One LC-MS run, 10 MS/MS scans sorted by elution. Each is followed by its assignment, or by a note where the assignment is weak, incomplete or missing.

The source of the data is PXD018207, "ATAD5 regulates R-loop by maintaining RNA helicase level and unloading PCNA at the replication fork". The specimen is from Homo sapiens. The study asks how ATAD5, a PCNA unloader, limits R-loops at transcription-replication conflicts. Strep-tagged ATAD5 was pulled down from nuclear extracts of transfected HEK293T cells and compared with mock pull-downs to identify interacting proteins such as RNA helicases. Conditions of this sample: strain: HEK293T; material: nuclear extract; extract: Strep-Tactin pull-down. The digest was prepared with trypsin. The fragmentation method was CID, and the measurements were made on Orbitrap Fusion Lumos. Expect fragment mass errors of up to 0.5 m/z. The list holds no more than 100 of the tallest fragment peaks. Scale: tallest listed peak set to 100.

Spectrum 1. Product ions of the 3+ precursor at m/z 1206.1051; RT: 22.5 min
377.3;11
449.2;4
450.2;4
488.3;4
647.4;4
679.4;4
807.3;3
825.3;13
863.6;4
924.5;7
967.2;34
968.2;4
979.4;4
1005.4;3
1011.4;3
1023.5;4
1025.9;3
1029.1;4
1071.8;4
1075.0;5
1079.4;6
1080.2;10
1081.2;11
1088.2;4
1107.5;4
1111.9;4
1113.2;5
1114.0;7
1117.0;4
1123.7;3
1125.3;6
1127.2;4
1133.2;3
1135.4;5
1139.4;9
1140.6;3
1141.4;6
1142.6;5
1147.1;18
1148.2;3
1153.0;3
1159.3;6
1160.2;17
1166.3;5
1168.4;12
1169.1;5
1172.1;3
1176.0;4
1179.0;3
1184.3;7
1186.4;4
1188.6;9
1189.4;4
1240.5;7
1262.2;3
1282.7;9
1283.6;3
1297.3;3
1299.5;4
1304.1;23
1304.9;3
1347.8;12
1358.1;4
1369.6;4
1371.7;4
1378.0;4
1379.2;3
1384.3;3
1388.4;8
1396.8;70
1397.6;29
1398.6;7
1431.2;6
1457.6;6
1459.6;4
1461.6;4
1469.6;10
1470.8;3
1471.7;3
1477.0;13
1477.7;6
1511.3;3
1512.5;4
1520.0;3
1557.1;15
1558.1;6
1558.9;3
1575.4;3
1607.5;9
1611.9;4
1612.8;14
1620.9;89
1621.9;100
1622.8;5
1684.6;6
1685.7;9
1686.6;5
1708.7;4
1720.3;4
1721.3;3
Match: TTC[+57.0215]C[+57.0215]RPSC[+57.0215]C[+57.0215]VSSC[+57.0215]C[+57.0215]RPQC[+57.0215]C[+57.0215]QSVC[+57.0215]C[+57.0215]QPTC[+57.0215] (prob. 99%)
Chemical formula: C131H218N48O50S11
Matched peaks:
* 377.3 = y3
* 825.3 = y6
* 924.5 = y7
* 1011.4 = y8
* 1139.4 = y9
* 1299.5 = y10
* 1459.6 = y11
* 1684.6 = y13
* 1081.2 = y16^2
* 1168.4 = y18^2
* 1469.6 = y23^2
* 679.4 = b5
* 1023.5 = b8
* 1282.7 = b10
* 1369.6 = b11
* 967.2 = b15^2
* 1396.8 = b22^2
* 1477.0 = b23^2
* 1620.9 = b25^2
* 1147.1 = b27^3
* 807.3 = y6-H2O
* 1005.4 = b8-H2O
* 1283.6 = b10 M+1

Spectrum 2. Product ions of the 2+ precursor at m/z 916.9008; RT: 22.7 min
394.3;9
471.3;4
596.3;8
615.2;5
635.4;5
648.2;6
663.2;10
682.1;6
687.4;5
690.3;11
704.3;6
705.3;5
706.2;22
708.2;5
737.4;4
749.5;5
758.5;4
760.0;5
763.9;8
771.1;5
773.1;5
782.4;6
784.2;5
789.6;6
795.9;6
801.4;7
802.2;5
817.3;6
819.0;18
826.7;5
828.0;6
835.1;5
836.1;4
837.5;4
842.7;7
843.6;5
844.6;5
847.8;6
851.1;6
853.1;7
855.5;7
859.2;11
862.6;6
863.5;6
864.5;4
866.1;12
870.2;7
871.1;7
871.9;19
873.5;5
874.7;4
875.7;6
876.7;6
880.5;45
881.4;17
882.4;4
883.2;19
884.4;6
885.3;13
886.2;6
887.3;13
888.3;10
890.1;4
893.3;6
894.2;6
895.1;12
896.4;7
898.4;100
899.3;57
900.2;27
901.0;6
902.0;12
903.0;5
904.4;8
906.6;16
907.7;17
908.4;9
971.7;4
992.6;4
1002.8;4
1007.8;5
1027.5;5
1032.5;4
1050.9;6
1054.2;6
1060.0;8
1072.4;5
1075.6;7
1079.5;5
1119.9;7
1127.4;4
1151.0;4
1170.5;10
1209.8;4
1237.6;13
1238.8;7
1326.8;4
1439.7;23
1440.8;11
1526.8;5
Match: PVYFRPSC[+57.0215]TESDSC[+57.0215]K (prob. 90%)
Chemical formula: C77H117N21O27S2; Protein match: Keratin-associated protein 16-1 (KRTAP16-1, A8MUX0); Location: 446-460
Matched peaks:
* 394.3 = y3
* 596.3 = y5
* 1170.5 = y10
* 737.4 = y12^2
* 819.0 = y13^2
* 1237.6 = b10
* 1439.7 = b12
* 1526.8 = b13
* 763.9 = b13^2
* 635.4 = a5
* 1238.8 = b10 M+1
* 1440.8 = b12 M+1

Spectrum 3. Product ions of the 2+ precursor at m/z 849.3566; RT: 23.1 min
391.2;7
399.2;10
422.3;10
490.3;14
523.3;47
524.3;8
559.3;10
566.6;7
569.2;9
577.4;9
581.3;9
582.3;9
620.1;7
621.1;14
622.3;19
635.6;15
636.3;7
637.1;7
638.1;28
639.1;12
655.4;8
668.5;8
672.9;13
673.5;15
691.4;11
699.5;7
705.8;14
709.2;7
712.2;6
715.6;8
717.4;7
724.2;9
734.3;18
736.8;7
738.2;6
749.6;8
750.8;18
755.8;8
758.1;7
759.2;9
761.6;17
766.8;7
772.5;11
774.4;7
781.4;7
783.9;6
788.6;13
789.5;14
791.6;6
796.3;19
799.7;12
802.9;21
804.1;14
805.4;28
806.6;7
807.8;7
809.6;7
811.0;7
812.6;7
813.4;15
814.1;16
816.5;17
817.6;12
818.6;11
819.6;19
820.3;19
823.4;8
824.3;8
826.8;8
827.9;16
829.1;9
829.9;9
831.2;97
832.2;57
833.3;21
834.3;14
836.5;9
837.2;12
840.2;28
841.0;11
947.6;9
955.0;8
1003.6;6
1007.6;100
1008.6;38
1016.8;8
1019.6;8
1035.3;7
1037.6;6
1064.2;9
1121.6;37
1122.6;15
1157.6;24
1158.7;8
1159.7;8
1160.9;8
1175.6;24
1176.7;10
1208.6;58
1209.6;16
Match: [+42.0106]-TSC[+57.0215]VSNPC[+57.0215]QVTC[+57.0215]SR (prob. 85%)
Chemical formula: C64H108N22O26S3; Protein match: Keratin-associated protein 11-1 (KRTAP11-1, Q8IUC1); Location: 74-87
Matched peaks:
* 422.3 = y3
* 523.3 = y4
* 622.3 = y5
* 1007.6 = y8
* 1121.6 = y9
* 1208.6 = y10
* 391.2 = b3
* 490.3 = b4
* 577.4 = b5
* 691.4 = b6
* 1175.6 = b10
* 559.3 = b5-H2O
* 1157.6 = b10-H2O
* 524.3 = y4 M+1
* 1008.6 = y8 M+1
* 1122.6 = y9 M+1
* 1158.7 = b10-H2O M+1
* 1176.7 = b10 M+1
* 1209.6 = y10 M+1

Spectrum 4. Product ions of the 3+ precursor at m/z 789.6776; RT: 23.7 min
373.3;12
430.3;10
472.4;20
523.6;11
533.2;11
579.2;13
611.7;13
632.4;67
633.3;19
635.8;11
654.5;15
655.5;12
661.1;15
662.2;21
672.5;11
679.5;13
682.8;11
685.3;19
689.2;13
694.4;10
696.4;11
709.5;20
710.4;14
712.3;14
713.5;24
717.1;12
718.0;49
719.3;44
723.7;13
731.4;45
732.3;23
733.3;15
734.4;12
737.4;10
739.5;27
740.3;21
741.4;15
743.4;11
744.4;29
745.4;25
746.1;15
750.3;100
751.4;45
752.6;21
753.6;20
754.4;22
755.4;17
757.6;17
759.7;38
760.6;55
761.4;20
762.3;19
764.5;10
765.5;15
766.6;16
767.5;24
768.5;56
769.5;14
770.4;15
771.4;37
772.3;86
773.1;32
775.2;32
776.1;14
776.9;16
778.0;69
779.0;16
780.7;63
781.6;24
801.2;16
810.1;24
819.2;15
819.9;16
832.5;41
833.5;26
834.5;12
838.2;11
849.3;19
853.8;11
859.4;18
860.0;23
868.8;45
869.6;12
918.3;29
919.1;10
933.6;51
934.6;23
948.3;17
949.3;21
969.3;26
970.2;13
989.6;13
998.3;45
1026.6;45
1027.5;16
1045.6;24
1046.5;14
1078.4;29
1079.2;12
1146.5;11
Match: DPC[+57.0215]C[+57.0215]C[+57.0215]RPVTC[+57.0215]QTTVC[+57.0215]RPVT (prob. 99%)
Chemical formula: C92H155N31O32S5
Matched peaks:
* 472.4 = y4
* 632.4 = y5
* 731.4 = y6
* 832.5 = y7
* 933.6 = y8
* 662.2 = y11^2
* 838.2 = y14^2
* 918.3 = y15^2
* 998.3 = y16^2
* 1078.4 = y17^2
* 719.3 = y17^3
* 373.3 = b3
* 533.2 = b4
* 849.3 = b6
* 1045.6 = b8
* 1146.5 = b9
* 718.0 = b11^2
* 768.5 = b12^2
* 819.2 = b13^2
* 868.8 = b14^2
* 1026.6 = b16^2
* 750.3 = b18^3
* 633.3 = y5 M+1
* 732.3 = y6 M+1
* 833.5 = y7 M+1
* 934.6 = y8 M+1
* 1046.5 = b8 M+1

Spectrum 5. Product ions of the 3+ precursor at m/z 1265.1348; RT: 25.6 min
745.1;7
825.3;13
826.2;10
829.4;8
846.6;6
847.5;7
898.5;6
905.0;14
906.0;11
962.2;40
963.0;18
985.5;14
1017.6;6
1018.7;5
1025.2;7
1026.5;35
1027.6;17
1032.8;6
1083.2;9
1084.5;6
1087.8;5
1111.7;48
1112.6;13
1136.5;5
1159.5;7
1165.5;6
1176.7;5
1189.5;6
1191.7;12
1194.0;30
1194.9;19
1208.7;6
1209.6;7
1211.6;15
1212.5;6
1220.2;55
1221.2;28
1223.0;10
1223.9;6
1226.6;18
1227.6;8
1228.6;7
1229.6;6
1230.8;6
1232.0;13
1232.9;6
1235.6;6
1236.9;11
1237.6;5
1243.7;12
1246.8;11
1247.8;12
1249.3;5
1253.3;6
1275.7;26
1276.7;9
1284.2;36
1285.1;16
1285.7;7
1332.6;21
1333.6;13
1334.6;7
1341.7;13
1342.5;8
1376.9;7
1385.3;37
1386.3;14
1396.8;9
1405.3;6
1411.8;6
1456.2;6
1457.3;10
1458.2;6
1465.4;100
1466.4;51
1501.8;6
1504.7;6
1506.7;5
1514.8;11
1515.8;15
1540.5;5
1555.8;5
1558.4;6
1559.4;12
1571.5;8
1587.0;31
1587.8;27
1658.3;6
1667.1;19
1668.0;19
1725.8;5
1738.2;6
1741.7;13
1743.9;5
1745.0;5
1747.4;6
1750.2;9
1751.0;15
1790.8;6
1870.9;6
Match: VNSC[+57.0215]C[+57.0215]GSVC[+57.0215]SDQGC[+57.0215]GLEN[+0.9840]C[+57.0215]C[+57.0215]RPSYC[+57.0215]QTTC[+57.0215]C[+57.0215]R (prob. 65%); VNSC[+57.0215]C[+57.0215]GSVC[+57.0215]SDQ[+0.9840]GC[+57.0215]GLENC[+57.0215]C[+57.0215]RPSYC[+57.0215]QTTC[+57.0215]C[+57.0215]R (prob. 10%)
The doubt is over which residue is modified.
Matched peaks (top candidate):
* 985.5 = y7
* 1235.6 = y9
* 1332.6 = y10
* 905.0 = y13^2
* 1220.2 = y19^2
* 1385.3 = y22^2
* 1465.4 = y23^2
* 1587.0 = y26^2
* 1667.1 = y27^2
* 1747.4 = y28^2
* 1226.6 = b11
* 1411.8 = b13
* 1741.7 = b16
* 1870.9 = b17
* 1405.3 = b24^2
* 1211.6 = y19-H2O^2
* 1275.7 = y20-H2O^2
* 847.5 = b8-NH3
* 1209.6 = b11-NH3
* 825.3 = y6 or y12^2
* 1227.6 = b11 M+1
* 1333.6 = y10 M+1

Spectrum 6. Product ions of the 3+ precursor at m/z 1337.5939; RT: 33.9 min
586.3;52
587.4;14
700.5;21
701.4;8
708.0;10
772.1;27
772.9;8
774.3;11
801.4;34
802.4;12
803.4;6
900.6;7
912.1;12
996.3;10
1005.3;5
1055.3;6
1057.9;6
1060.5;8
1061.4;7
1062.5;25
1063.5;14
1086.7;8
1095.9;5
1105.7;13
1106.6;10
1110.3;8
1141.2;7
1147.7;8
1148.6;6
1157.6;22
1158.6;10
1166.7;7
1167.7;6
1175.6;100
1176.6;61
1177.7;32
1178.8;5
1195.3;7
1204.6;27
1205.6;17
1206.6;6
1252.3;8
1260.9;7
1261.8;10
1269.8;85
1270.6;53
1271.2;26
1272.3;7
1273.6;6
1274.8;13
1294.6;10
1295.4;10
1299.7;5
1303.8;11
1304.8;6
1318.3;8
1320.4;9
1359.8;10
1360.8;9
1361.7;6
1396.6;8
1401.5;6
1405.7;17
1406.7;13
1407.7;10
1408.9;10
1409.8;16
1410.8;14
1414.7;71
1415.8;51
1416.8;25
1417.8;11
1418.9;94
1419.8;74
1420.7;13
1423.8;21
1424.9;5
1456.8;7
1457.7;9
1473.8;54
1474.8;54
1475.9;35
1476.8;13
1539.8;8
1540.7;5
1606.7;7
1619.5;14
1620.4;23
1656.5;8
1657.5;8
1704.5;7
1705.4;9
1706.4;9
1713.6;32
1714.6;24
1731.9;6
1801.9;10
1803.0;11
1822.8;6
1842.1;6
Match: SLLESEDC[+57.0215]KLPSNPC[+57.0215]ATTNAC[+47.9847]EKPIGSC[+57.0215]VTNPC[+57.0215]GPR (prob. 85%)
Chemical formula: C160H264N48O62S5; Protein match: Keratin, type I cuticular Ha3-II (KRT33B, Q14525); Location: 358-393
Matched peaks:
* 586.3 = y5
* 700.5 = y6
* 801.4 = y7
* 900.6 = y8
* 1060.5 = y9
* 1204.6 = y11
* 1414.7 = y13
* 708.0 = y13^2
* 772.1 = y14^2
* 1822.8 = y16
* 912.1 = y16^2
* 1055.3 = y19^2
* 1105.7 = y20^2
* 1141.2 = y21^2
* 1269.8 = y23^2
* 1418.9 = y26^2
* 1619.5 = y29^2
* 1271.2 = y34^3
* 774.3 = b7
* 1062.5 = b9
* 1175.6 = b10
* 1359.8 = b12
* 1473.8 = b13
* 1801.9 = b16
* 1656.5 = b30^2
* 1713.6 = b31^2
* 1842.1 = b33^2
* 1299.7 = y12-H2O
* 1396.6 = y13-H2O
* 1409.8 = y26-H2O^2
* 1157.6 = b10-H2O
* 1456.8 = b13-NH3
* 1423.8 = b26-H2O^2
* 587.4 = y5 M+1
* 701.4 = y6 M+1
* 802.4 = y7 M+1
* 1063.5 = b9 M+1
* 1176.6 = b10 M+1
* 1205.6 = y11 M+1
* 1360.8 = b12 M+1
* 1415.8 = y13 M+1
* 1474.8 = b13 M+1
* 1803.0 = b16 M+1

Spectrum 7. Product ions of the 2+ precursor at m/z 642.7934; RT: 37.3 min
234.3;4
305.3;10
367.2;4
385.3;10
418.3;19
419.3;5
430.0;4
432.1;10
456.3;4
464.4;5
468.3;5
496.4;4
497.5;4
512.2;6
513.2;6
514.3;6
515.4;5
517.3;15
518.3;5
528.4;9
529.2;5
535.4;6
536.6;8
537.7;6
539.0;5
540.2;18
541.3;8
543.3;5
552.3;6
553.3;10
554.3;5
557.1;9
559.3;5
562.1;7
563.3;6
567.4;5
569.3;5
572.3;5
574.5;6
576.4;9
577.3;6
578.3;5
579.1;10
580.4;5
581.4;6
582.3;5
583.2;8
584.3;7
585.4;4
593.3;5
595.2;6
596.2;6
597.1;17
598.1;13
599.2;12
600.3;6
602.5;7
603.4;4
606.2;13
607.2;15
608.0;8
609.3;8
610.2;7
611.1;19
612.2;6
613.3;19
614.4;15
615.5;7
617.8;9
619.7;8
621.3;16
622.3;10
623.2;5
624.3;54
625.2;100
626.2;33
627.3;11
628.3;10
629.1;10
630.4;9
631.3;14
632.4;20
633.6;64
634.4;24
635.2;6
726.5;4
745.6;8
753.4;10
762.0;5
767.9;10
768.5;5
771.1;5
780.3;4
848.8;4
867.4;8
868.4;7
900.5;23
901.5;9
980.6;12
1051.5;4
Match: IC[+57.0215]C[+47.9847]DLDVLASK (prob. 85%)
Chemical formula: C51H89N13O21S2; Protein match: Propionyl-CoA carboxylase beta chain, mitochondrial (PCCB, P05166); Location: 515-525
Matched peaks:
* 234.3 = y2
* 305.3 = y3
* 418.3 = y4
* 517.3 = y5
* 632.4 = y6
* 745.6 = y7
* 540.2 = b4
* 867.4 = b7
* 980.6 = b8
* 1051.5 = b9
* 512.2 = a4
* 625.2 = a5
* 633.6 = precursor-H2O^2
* 419.3 = y4 M+1
* 518.3 = y5 M+1
* 541.3 = b4 M+1

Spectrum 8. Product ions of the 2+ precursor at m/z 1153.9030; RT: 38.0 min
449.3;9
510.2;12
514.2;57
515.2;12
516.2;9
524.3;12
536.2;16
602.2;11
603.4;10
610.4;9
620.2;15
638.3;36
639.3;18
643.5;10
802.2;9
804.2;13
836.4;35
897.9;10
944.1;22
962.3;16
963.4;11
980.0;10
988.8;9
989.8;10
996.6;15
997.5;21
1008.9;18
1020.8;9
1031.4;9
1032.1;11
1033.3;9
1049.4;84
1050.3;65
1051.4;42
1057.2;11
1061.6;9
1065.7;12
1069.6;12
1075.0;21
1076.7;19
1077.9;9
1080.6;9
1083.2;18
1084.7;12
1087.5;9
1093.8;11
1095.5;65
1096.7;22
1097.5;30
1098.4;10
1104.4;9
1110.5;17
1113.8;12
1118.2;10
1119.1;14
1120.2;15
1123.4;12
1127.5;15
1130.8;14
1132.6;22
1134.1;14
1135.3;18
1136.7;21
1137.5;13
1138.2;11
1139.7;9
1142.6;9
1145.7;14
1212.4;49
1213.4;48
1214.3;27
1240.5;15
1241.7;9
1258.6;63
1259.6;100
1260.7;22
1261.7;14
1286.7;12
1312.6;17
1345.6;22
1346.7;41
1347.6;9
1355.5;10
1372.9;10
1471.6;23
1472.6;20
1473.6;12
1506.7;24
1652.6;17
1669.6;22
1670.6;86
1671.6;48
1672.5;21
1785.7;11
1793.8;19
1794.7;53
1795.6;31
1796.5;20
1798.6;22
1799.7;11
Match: TTC[+57.0215]FQPTC[+57.0215]VYSC[+57.0215]C[+57.0215]QPSC[+47.9847]C[+57.0215] (prob. 85%)
Chemical formula: C89H135N25O35S6; Protein match: Keratin-associated protein 9-3 (KRTAP9-3, Q9BYQ3); Location: 142-159
Matched peaks:
* 514.2 = y4
* 802.2 = y6
* 962.3 = y7
* 1049.4 = y8
* 1212.4 = y9
* 1471.6 = y11
* 1669.6 = y13
* 510.2 = b4
* 638.3 = b5
* 836.4 = b7
* 1095.5 = b9
* 1258.6 = b10
* 1345.6 = b11
* 1793.8 = b14
* 1031.4 = y8-H2O
* 1652.6 = y13-NH3
* 1240.5 = b10-H2O
* 610.4 = a5
* 515.2 = y4 M+1
* 639.3 = b5 M+1
* 963.4 = y7 M+1
* 1050.3 = y8 M+1
* 1096.7 = b9 M+1
* 1241.7 = b10-H2O M+1
* 1472.6 = y11 M+1

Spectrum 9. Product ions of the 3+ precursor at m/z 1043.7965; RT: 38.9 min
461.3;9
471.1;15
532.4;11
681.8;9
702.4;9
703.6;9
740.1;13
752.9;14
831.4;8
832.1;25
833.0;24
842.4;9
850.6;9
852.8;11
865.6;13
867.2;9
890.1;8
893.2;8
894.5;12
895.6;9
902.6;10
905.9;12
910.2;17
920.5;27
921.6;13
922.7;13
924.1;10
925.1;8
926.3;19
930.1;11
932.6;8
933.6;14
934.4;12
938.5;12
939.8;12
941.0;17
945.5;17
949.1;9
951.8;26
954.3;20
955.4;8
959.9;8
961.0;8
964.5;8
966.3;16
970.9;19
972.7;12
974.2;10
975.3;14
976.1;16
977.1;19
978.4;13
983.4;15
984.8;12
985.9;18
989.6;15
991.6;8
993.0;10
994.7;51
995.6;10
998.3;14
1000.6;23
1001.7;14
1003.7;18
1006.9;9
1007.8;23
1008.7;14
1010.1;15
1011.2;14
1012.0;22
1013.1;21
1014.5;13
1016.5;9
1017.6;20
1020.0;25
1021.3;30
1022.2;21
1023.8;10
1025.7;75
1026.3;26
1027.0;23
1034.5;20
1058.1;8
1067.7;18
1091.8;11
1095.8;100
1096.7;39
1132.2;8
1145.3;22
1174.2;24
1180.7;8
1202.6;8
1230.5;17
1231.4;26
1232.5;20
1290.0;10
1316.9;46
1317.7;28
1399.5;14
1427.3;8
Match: GAFGYGN[+0.9840]GGGVGGGAC[+57.0215]GDLASEIREDAVAPGC[+57.0215]K isolated at M+2 (prob. 65%)
Matched peaks:
* 461.3 = y4
* 532.4 = y5
* 702.4 = y7
* 894.5 = y17^2
* 1010.1 = y19^2
* 1095.8 = y22^2
* 1145.3 = y23^2
* 1230.5 = y26^2
* 1316.9 = y28^2
* 938.5 = b11
* 1180.7 = b15
* 1091.8 = b24^2

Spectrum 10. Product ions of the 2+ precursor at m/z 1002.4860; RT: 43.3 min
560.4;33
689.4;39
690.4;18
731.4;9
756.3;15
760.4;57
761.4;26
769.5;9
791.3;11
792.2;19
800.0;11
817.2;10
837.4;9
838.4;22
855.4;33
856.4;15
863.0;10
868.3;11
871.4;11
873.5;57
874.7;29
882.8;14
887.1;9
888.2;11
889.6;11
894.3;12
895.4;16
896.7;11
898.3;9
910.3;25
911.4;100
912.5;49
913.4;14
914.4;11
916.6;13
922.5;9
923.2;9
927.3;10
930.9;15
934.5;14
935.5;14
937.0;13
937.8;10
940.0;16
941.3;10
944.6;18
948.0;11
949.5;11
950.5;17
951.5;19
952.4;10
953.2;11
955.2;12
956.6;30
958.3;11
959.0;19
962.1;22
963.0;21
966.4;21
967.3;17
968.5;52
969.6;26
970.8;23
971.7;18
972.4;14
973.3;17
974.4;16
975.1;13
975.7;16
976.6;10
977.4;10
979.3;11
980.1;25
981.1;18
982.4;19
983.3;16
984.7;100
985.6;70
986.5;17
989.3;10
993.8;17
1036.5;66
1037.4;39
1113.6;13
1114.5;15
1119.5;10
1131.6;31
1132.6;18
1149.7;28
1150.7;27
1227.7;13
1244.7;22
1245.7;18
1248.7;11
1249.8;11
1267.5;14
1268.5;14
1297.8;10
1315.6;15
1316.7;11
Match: [+42.0106]-INGDGQEVLYLAEGDNVR (prob. 30%)
Matched peaks:
* 560.4 = y5
* 689.4 = y6
* 760.4 = y7
* 873.5 = y8
* 1036.5 = y9
* 1149.7 = y10
* 1248.7 = y11
* 756.3 = b7
* 855.4 = b8
* 968.5 = b9
* 1131.6 = b10
* 1244.7 = b11
* 1315.6 = b12
* 837.4 = b8-H2O
* 838.4 = b8-NH3
* 950.5 = b9-H2O
* 951.5 = b9-NH3
* 1113.6 = b10-H2O
* 1114.5 = b10-NH3
* 1227.7 = b11-NH3
* 993.8 = precursor-H2O^2
* 690.4 = y6 M+1
* 761.4 = y7 M+1
* 874.7 = y8 M+1
* 952.4 = b9-NH3 M+1
* 969.6 = b9 M+1
* 1037.4 = y9 M+1
* 1245.7 = b11 M+1
* 1316.7 = b12 M+1